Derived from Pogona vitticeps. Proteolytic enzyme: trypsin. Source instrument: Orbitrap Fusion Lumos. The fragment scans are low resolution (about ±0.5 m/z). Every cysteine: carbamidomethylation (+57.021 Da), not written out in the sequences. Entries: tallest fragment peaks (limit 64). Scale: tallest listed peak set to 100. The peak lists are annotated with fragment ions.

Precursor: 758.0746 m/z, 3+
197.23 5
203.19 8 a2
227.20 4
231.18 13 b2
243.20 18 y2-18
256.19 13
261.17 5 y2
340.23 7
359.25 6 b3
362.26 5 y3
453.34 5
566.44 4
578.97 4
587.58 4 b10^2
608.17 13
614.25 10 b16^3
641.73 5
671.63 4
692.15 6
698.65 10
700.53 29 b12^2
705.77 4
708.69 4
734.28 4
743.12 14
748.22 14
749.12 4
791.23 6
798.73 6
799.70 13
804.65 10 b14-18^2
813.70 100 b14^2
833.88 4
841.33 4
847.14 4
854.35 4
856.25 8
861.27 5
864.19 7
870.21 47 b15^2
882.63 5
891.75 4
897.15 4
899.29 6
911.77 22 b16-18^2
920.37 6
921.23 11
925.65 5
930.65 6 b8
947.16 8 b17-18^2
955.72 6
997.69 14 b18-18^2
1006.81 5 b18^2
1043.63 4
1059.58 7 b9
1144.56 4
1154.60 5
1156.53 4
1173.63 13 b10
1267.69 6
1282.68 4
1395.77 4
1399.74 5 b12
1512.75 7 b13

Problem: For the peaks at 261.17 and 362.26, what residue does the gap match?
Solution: A difference of 101.09 is observed; it matches threonine (T), residue mass 101.05.

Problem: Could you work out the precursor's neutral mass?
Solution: 2271.202 Da, from (m/z − 1.00728) × 3.

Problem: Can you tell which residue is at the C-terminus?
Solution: The residue is leucine or isoleucine (L/I).

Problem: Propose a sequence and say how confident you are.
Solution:
#1 MVQSKKDIENPEIIITATEL [0.99]

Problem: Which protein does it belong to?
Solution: Pyridoxal kinase (PDXK, A0ABM5FY06), residues 295 to 314.

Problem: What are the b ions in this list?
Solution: b2, b3, b8, b9, b10, b12, b13, b14, b15, b16 and b18.